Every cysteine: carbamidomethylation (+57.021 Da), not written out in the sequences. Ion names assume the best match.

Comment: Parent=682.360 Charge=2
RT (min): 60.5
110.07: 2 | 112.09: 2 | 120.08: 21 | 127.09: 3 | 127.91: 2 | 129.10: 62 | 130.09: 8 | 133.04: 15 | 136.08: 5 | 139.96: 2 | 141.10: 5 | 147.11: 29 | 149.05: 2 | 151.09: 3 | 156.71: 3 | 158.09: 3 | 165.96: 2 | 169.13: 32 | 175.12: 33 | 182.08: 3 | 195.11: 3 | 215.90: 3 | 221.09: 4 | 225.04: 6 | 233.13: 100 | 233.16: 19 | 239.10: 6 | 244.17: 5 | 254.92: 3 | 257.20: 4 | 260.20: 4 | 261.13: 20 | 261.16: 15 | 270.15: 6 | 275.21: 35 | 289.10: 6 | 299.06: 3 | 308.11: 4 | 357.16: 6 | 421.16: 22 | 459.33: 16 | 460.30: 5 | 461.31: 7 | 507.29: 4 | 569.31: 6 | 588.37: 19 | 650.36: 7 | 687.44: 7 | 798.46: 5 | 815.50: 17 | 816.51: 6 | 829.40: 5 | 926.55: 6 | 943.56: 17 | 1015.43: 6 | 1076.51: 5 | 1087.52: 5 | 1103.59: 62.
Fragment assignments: 147.11 [y1], 275.21 [y2], 459.33 [y4], 588.37 [y5], 687.44 [y6], 815.50 [y7], 943.56 [y8], 1103.59 [y9], 261.13 [b2], 421.16 [b3], 129.10 [y1-H2O], 130.09 [y1-NH3], 257.20 [y2-H2O], 357.16 [b3-CH4SO], 233.13 [a2], 650.36 [parent-CH4SO^2+], 289.10 [int CQ], 133.04 [immonium C(cam)]
Likeliest peptide: M[+15.9949]ICQQVEAIKK
How sure: 99%
Explained intensity: 63%; Precursor neutral mass: 1362.705 Da; Residues the ladder does not order: M1-I2, A8-I9

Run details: Origin (species): Homo sapiens. Sample conditions: strain: HEK293T; material: cells; method: Q Exactive, data-dependent MS/MS. Spectra were acquired by HCD fragmentation.